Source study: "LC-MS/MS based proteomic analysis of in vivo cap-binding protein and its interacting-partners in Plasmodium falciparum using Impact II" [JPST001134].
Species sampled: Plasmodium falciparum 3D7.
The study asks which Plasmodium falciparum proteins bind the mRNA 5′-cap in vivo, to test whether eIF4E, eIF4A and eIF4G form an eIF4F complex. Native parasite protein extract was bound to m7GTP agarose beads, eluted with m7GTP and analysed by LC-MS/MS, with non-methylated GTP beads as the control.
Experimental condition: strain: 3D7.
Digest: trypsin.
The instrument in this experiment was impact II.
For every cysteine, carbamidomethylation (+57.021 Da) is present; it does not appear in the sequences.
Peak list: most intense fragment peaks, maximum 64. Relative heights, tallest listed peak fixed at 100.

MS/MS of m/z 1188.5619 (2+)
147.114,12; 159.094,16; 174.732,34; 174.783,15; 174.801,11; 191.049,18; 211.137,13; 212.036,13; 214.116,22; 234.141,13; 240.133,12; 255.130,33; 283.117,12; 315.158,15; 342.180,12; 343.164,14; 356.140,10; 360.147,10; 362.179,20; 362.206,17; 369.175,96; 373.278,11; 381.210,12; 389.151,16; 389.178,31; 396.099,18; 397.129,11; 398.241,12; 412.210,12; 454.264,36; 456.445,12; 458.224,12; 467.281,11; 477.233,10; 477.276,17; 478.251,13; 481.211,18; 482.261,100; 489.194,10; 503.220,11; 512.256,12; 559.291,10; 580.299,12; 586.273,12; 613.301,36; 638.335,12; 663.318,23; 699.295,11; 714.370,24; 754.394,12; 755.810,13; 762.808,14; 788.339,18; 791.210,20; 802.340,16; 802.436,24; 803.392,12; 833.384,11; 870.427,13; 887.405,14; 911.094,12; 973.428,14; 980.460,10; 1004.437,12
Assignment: (+26.02)-IDNLMVEELDGSKNEWGWSK
Confidence: 40%
Precursor neutral mass: 2375.109 Da
Identified fragments: 147.114 [y1], 234.141 [y2], 477.233 [y4], 663.318 [y5], 255.130 [b2], 369.175 [b3], 482.261 [b4], 613.301 [b5], 454.264 [a4], 159.094 [imm. W]